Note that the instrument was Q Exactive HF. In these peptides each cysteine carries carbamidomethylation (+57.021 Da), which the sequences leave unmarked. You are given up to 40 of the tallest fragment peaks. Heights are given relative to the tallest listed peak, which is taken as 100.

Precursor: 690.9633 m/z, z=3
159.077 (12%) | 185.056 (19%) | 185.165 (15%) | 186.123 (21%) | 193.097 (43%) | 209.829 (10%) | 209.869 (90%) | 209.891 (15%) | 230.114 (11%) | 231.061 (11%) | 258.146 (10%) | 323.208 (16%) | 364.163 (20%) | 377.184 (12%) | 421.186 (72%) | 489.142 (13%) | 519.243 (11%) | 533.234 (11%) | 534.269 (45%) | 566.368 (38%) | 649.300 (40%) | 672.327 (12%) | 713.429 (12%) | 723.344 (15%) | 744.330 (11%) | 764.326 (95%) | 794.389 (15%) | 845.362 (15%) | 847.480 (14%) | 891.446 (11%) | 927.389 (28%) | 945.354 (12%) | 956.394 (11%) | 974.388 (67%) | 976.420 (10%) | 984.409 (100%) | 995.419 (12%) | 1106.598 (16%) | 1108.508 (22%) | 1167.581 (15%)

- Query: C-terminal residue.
  Lysine, i.e. K.

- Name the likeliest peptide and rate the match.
  DDEEKLDEIGYDDIGGCK, 99%

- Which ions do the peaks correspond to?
  b2 231.061
EK internal 258.146
y3 364.163
y4 421.186
b4 489.142
y5 534.269
y6 649.300
y7 764.326
b7 845.362
y8 927.389
b8-H2O 956.394
b8 974.388
y9 984.409

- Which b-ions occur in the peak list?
  b2, b4, b7 and b8.